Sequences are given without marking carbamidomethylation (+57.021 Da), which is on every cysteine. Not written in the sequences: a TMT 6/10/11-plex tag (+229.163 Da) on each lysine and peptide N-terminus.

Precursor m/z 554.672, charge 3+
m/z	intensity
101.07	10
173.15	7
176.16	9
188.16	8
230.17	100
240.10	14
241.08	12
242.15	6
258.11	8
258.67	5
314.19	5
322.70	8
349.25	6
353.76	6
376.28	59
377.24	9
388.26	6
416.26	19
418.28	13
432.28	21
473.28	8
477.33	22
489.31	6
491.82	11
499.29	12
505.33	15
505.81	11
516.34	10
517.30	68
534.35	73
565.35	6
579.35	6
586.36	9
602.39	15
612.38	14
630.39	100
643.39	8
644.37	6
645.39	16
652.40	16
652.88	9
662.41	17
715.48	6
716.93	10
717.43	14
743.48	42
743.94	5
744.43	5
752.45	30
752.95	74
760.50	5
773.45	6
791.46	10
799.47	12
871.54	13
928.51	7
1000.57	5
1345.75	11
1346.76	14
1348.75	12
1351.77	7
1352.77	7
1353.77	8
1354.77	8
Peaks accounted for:
intact tag: 230.17
a(1): 349.25
y(1): 376.28
b(1): 377.24
b(3)^2: 432.28
y(2): 505.33
b(4)^2: 505.81
b(5)^2: 579.35
y(6)^2: 643.39
y(3): 652.40
y(4): 799.47
y(5): 928.51
Top hit: FKEFFEK (0.99)
Mods: only the fixed ones
Elemental formula: C73[13C]12H127N12[15N]3O18
Intensity explained: 24%
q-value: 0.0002
Source protein: Uncharacterized protein (Dhaf_2990, B8FYU0)
Position in protein: 11-17
Precursor neutral mass: 1660.994 Da
Order not fixed by the main ion series: none

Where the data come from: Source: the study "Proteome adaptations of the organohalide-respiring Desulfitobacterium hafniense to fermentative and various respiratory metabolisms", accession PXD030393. Sample: Desulfitobacterium hafniense DCB-2. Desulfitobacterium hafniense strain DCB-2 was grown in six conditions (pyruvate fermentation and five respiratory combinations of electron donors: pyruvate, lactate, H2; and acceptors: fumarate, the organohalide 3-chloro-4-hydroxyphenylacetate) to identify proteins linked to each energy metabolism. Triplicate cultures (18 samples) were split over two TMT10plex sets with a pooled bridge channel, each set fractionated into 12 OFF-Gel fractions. Cleavage enzyme: trypsin. Instrument: Orbitrap Fusion Lumos, HCD.